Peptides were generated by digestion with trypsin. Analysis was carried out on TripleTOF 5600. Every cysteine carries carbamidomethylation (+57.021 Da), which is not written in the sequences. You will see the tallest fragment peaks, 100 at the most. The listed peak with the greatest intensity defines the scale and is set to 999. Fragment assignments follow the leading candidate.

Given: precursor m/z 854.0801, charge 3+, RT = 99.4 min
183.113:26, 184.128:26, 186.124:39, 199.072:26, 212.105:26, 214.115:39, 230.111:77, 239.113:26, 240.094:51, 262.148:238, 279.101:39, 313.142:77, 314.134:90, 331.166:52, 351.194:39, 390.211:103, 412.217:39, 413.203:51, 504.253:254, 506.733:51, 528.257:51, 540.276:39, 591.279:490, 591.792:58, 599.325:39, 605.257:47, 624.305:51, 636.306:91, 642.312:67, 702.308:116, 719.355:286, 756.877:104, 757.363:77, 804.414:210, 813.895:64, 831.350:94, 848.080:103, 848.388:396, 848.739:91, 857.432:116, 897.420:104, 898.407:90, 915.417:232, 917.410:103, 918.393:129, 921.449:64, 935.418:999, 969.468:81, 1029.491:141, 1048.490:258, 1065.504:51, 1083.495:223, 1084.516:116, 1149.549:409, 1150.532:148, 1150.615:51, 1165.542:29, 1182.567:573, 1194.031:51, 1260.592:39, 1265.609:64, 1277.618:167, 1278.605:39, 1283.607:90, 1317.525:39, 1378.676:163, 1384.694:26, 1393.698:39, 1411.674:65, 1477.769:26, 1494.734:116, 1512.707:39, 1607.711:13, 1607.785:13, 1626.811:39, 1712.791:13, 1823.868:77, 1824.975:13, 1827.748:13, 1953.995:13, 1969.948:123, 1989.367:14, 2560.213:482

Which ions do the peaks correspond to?
ion	m/z
a2	186.124
b2	214.115
TQ internal	230.111
TH internal	239.113
y2	262.148
y3	390.211
y4	504.253
b10^2	506.733
y5	591.279
b12^2	591.792
b6-18	636.306
b13^2	642.312
y6-17	702.308
y6	719.355
b15^2	756.877
b16-18^2	804.414
y7-17	831.350
precursor-18^3	848.080
y7	848.388
b9-18	897.420
b9-17	898.407
b9	915.417
y8-18	917.410
y8-17	918.393
b18^2	921.449
y8	935.418
y9	1048.490
b11-18	1065.504
b11	1083.495
y10	1149.549
b12-17	1165.542
b12	1182.567
y11-17	1260.592
b13-18	1265.609
y11	1277.618
b13	1283.607
y12	1378.676
b14-18	1393.698
b14	1411.674
b15-18	1494.734
b15	1512.707
b16-18	1607.785
b18-18	1823.868
b19	1969.948
precursor	2560.213

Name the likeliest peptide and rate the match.
NVTTTHSSSPAVTQTLSEQSNQSR - 99%

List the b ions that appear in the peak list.
b2, b9, b10, b11, b12, b13, b14, b15, b18 and b19.

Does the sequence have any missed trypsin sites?
Zero.

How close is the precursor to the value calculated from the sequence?
The expected m/z is 854.0793, making the error +0.9 ppm.

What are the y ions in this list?
y2, y3, y4, y5, y6, y7, y8, y9, y10, y11 and y12.